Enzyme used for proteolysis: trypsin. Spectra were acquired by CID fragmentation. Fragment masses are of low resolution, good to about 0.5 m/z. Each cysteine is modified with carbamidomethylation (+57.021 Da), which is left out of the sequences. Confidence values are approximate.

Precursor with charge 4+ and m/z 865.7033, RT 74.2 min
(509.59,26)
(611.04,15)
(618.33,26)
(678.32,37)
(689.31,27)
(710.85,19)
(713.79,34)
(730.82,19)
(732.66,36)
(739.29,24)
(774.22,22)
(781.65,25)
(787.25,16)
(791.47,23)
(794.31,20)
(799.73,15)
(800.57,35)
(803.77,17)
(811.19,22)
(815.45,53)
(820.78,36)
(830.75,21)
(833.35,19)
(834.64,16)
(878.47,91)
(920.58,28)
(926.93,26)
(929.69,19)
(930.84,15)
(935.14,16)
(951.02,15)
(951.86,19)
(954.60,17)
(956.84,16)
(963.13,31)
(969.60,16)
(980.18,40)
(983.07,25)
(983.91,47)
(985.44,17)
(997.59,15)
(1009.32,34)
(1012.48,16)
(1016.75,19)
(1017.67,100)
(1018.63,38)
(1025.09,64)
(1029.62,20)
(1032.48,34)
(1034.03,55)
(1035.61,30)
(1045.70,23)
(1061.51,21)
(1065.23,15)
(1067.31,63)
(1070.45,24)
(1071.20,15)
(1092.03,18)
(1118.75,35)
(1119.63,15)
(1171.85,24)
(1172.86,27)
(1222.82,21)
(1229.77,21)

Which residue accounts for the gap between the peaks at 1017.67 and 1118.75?
That is a gap of 101.08, so it matches threonine (T) (residue mass 101.05).

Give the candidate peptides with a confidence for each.
IHGVVAFKCENVATLDPITFETPESFISLPK
Probability: 0.99
Alternatives: none close

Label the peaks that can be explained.
1017.67 y9, 1034.03 b19^2+, 815.45 b22^3+, 1018.63 y9 13C, 678.32 b12^2+, 820.78 b15^2+, 1118.75 y10, 713.79 b13^2+, 1035.61 b28^3+, 920.58 y8, 509.59 y9^2+, 926.93 b17^2+, 983.07 b18^2+, 1171.85 b21^2+, 791.47 y7, 1229.77 y11-H2O, 834.64 b8-H2O, 1012.48 b9, 1119.63 y10 13C

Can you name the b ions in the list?
b9, b12, b13, b15, b17, b18, b19, b21, b22 and b28.

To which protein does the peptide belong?
Neurexin-1 (Nrxn1, Q9CS84, Mus musculus), residues 472 to 502; the same sequence is also encoded elsewhere (other genes: 2).

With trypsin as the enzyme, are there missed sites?
1 (after K8).

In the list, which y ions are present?
y7, y8, y9 and y10.